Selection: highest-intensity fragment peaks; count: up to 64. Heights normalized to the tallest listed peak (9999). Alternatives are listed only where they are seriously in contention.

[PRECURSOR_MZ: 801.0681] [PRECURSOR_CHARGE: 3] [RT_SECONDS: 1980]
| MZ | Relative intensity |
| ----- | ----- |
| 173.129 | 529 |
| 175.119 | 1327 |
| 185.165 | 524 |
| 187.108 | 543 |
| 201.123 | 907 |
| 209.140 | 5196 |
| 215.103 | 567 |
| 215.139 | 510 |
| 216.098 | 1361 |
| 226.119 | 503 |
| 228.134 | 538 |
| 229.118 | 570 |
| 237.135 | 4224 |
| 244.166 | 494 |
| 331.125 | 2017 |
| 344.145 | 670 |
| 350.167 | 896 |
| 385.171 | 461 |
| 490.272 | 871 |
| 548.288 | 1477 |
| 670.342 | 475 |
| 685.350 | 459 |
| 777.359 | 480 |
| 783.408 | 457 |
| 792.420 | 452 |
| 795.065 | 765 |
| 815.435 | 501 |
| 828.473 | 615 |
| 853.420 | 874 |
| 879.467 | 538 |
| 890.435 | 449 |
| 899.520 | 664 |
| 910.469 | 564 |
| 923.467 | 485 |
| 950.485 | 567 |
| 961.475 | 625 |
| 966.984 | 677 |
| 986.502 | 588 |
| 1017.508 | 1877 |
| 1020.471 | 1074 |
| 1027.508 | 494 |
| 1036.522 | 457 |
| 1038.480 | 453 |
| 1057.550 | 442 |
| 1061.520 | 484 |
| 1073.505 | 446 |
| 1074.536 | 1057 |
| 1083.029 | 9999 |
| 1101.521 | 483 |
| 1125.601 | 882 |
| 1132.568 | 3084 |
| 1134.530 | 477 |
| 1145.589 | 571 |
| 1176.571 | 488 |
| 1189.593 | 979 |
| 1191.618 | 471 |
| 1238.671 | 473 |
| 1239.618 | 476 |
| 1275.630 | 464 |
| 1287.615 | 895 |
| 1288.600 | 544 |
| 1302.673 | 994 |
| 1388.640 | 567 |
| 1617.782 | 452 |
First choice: TNDVDVEINVIDINDNKPVM[+15.9949]K (fairly high, 90%)
Mods: oxidation on M20
Elemental formula: C101H169N27O38S
Calculated mass: 2400.1843 Da
Error: -0.7 ppm
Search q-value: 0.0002
Source protein: Uncharacterized protein (PMEA_00028557, A0AAU9VZM7)
Measured neutral mass: 2400.182 Da
Assigned peaks:
mz,ion
331.13,b3
216.10,b2
1302.67,y11
1189.59,y10
490.27,y4
795.07,precursor-H2O^3
961.48,y8
986.50,y17^2
879.47,y15^2
1027.51,y18-NH3^2
1238.67,y11-CH4SO
1057.55,y9-NH3

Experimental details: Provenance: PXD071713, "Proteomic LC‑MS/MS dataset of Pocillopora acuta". The sample under study is from Pocillopora acuta. Conditions of this sample: material: whole larvae (pool of 10); time: stage 4 settler. The proteins underwent trypsin digestion. Recorded with HCD fragmentation (instrument: Q Exactive HF).